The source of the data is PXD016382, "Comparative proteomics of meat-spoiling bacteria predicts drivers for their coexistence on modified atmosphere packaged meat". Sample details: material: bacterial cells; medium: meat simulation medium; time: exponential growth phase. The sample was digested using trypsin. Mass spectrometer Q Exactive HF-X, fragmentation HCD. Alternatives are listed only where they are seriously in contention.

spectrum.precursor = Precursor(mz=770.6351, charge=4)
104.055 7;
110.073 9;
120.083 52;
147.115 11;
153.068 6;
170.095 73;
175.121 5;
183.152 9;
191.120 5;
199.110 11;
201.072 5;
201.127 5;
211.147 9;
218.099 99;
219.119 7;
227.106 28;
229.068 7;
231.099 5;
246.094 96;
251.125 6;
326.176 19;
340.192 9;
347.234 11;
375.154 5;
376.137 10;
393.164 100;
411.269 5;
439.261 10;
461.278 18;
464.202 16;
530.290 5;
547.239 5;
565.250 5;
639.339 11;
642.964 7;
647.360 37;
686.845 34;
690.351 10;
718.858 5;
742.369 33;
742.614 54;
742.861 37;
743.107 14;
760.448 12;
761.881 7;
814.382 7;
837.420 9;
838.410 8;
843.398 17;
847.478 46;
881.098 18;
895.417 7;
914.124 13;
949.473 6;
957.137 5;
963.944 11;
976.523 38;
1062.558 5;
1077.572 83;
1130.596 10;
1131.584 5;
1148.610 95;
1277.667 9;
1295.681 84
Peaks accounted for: y1 175.121 | y6 690.351 | y7 837.420 | y12++ 686.845 | y16++ 895.417 | y17++ 963.944 | y17+++ 642.964 | y22+++ 814.382 | y23+++ 843.398 | y24+++ 881.098 | y25+++ 914.124 | y26+++ 957.137 | y27++++ 742.369 | b2 211.147 | b3 340.192 | b4 439.261 | a2 183.152 | a4 411.269 | immonium M 104.055 | immonium H 110.073 | immonium F 120.083 | y27++++ isotope 742.614 | y27++++ 2nd isotope 742.861 | y27++++ 3rd isotope 743.107
Leading candidate: IPEVLSC[+57.0215]AGLLHDMGNPPFGHFGEESIR, 90%
Modifications: carbamidomethylation on C7
Molecular formula: C136H207N37O41S2
Intensity explained: 28%
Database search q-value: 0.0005
Precursor neutral mass: 3078.511 Da
Further peaks fit a co-eluting peptide: NMFATESIWNSIK, charge 2, m/z 770.89; its peaks: y1 147.115 | b2 246.094 | y3 347.234 | b3 393.164 | y4 461.278 | b4 464.202 | b5 565.250 | y5 647.360 | y6 760.448 | y7 847.478 | y8 976.523 | y9 1077.572 | y10 1148.610 | y11 1295.681